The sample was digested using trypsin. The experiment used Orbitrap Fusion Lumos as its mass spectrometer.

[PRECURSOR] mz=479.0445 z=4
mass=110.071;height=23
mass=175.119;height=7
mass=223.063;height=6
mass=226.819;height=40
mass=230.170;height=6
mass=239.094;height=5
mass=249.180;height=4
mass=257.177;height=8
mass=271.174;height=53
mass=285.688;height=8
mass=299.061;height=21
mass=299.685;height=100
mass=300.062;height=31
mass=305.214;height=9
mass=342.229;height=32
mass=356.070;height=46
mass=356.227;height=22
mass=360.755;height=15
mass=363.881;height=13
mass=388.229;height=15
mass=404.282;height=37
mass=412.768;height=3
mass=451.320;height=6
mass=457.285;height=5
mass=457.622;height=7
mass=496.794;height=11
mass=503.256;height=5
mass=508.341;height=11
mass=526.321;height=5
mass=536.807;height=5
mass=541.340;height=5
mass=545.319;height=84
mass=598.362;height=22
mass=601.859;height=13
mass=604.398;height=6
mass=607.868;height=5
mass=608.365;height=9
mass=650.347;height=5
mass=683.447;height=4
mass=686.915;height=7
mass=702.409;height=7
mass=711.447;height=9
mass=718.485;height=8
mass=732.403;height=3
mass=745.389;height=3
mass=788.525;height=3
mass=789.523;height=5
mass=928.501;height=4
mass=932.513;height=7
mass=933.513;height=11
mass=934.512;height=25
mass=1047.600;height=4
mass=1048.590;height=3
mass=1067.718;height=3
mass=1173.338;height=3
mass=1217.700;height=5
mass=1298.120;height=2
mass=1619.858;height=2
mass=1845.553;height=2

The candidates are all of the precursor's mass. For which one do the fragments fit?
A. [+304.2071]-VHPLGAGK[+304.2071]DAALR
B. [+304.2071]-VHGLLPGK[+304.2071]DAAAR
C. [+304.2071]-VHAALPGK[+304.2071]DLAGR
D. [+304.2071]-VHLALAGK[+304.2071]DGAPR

Chosen: B ([+304.2071]-VHGLLPGK[+304.2071]DAAAR). The counts of b and y ions that match are 6 for A, 16 for B, 5 for C and 5 for D.

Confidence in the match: 99%
Peak assignments: 110.07 H immonium; 175.12 y1; 271.17 b2²⁺; 299.69 b3²⁺; 305.21 intact tag; 356.23 b4²⁺; 363.88 y8³⁺; 388.23 y4; 404.28 b1; 412.77 b5²⁺; 496.79 y7²⁺; 503.26 y5; 536.81 y8-NH3²⁺; 541.34 b2; 545.32 y8²⁺; 598.36 b3; 601.86 y9²⁺; 683.45 a4; 686.92 y11²⁺; 702.41 internal PGK[+304.2071]D; 711.45 b4